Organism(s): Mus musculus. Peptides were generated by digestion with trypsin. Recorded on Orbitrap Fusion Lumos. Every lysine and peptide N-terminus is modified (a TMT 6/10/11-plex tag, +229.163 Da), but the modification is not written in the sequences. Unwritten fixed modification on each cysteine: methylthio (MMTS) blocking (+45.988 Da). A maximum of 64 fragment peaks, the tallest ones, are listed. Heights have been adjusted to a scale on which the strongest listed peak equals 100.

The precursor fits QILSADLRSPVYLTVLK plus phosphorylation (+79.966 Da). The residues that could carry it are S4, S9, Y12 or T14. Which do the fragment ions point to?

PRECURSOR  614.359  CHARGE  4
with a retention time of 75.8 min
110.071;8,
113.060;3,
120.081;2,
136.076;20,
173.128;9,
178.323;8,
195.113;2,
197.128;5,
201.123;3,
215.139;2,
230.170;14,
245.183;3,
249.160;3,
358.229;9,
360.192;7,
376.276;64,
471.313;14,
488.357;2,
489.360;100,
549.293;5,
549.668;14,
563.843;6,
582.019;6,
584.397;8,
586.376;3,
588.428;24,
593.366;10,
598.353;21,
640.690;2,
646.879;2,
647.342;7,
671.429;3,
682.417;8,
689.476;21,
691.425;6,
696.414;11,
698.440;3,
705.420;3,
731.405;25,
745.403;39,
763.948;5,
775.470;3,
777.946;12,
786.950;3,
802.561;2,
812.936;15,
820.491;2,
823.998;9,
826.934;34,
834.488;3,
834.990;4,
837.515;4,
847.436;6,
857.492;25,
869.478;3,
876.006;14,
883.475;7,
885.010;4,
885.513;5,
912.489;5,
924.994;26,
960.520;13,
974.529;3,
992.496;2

site: S9 | peptide: QILSADLRS[Phospho]PVYLTVLK. Localization to S9 is in line with b9(2+) at 647.342 and b11(2+) at 745.403; localization to Y12 is not. The observation of b8(2+) at 563.843, b4 at 671.429 and b6 at 857.492 is consistent with S9 and inconsistent with S4. A fit to y4 at 689.476, b11(2+) at 745.403 and b12(2+) at 826.934 is obtained with S9 and not with T14.

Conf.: very high, 99%
Identified fragments: imm(Y) 136.08, int LS-CO 173.13, int PV 197.13, int LS 201.12, int LT 215.14, whole tag 230.17, y2(2+) 245.18, b1 358.23, int PVY 360.19, y1 376.28, b2 471.31, y2 489.36, b8(2+) 563.84, b3 584.40, y3 588.43, b9-H3PO4(2+) 598.35, b10-H3PO4(2+) 646.88, b9(2+) 647.34, b4 671.43, y4 689.48, b11-H3PO4(2+) 696.41, b11(2+) 745.40, b12-H3PO4(2+) 777.95, y5 802.56, b12(2+) 826.93, b13-H3PO4(2+) 834.49, b13-H3PO4(2+)+i 834.99, b6 857.49, b13(2+) 883.48, b14-H3PO4(2+) 885.01, b14-H3PO4(2+)+i 885.51, b14-H2O(2+) 924.99, b15-H2O(2+) 974.53